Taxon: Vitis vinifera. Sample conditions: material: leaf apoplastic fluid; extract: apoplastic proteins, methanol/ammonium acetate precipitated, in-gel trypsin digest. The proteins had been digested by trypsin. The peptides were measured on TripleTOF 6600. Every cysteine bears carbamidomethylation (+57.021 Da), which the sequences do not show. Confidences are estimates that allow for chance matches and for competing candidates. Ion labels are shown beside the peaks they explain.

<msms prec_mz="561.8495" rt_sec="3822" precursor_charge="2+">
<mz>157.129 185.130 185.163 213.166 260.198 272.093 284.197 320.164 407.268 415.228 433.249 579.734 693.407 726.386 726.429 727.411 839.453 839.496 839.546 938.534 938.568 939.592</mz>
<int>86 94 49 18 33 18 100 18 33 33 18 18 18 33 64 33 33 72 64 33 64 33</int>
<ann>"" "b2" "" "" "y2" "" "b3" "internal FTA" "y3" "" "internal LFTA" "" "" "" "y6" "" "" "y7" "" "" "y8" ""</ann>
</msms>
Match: ALVLFTAFLK [almost certain, 99%]
Monoisotopic mass: 1121.6849 Da; Share of listed intensity explained: 51%; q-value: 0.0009; Neutral mass: 1121.684 Da